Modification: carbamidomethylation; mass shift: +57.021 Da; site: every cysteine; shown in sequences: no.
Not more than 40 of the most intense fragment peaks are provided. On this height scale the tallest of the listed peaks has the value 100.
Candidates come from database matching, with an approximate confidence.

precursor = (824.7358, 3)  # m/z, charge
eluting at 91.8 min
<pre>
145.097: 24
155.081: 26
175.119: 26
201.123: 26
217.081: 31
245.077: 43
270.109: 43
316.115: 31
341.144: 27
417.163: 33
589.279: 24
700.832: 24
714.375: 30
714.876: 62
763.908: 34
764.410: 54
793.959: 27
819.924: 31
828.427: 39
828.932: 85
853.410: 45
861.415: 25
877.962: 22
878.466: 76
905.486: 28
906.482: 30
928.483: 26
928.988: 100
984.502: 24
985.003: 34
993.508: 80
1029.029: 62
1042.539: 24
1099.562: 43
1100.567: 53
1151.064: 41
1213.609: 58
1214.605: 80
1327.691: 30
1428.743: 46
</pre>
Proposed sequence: ATDEAETVEVTINGHQW[Dioxidation]LTGLR, likely, 80%
Neutral mass: 2471.186 Da
Fragment matches: 1214.605 is y10 13C; 1213.609 is y10; 764.410 is y13^2+ 13C; 1100.567 is y9 13C; 1099.562 is y9; 270.109 is b3-H2O; 828.427 is y14^2+; 763.908 is y13^2+; 985.003 is y17-NH3^2+ 13C; 417.163 is b4; 819.924 is y14-NH3^2+; 316.115 is internal DEA; 906.482 is y7 13C; 714.375 is y12^2+; 905.486 is y7; 175.119 is y1; 928.483 is y16^2+; 155.081 is b2-H2O; 984.502 is y17-NH3^2+; 145.097 is a2; 1042.539 is y8; 877.962 is y15^2+

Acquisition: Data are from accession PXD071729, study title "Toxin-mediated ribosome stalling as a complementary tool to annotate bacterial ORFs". The sample was prepared from Mycobacterium tuberculosis H37Rv. Proteolysis was carried out with trypsin. Instrument of acquisition: Orbitrap Eclipse.